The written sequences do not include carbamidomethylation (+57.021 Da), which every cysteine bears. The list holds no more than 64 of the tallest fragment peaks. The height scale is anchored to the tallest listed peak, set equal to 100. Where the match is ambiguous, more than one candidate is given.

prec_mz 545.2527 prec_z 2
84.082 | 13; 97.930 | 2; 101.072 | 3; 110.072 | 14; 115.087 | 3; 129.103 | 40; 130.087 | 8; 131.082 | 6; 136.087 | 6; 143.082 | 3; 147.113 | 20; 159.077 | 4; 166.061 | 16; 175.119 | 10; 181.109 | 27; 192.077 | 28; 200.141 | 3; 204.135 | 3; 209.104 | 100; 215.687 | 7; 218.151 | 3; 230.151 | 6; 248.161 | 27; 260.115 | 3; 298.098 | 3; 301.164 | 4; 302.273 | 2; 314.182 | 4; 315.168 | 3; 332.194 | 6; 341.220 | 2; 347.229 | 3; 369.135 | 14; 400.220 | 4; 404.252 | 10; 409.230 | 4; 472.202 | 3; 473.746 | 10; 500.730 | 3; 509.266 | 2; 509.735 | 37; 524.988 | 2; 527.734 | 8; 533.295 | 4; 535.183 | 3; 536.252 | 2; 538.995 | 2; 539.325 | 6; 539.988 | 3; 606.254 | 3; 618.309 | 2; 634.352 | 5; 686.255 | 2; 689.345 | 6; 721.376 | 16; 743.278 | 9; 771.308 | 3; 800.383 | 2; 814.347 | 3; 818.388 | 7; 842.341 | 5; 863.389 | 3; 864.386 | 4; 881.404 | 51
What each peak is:
209.104 → b(2)
881.404 → y(8)
129.103 → y(1)-H2O
509.735 → y(9) 2+
248.161 → y(2)
181.109 → a(2)
147.113 → y(1)
721.376 → y(7)
369.135 → b(3)
110.072 → immonium H
84.082 → immonium K-NH3
404.252 → y(4)
743.278 → b(7)
130.087 → y(1)-NH3
230.151 → y(2)-H2O
842.341 → b(8)
533.295 → y(5)
864.386 → y(8)-NH3
863.389 → y(8)-H2O
814.347 → a(8)
500.730 → y(9)-H2O 2+
472.202 → b(9) 2+
298.098 → internal HC
347.229 → y(3)
536.252 → parent-H2O 2+
686.255 → b(6)
Call: AHCSTEGVTK
Assignment confidence: almost certain
Other candidates: none in contention
Mods: only the fixed ones
Molecular formula: C43H72N14O17S
Mass error: -1.1 ppm
Share of listed intensity explained: 69%
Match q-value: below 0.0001
Source protein: Phosphoglycerate kinase (Esi_0151_0005, D8LFP9)
Location: 199-208
Taxon: Ectocarpus siliculosus
Residues the ladder does not order: S4-T5
Apparently also in the isolation window: AAKEAEEAAAK (2+, m/z 544.78): b(2) 143.082, y(2) 218.151, b(4) 400.220, y(6) 618.309, y(7) 689.345, b(8) 800.383, y(8) 818.388

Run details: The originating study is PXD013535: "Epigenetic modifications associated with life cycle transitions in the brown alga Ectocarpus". Organism(s): Ectocarpus siliculosus. Conditions of this sample: strain: Ec32; material: histones from isolated nuclei; extract: acid-extracted histones, SDS-PAGE gel band, protease digest. For digestion, trypsin was used. Note that the data were acquired on Q Exactive HF-X with HCD fragmentation.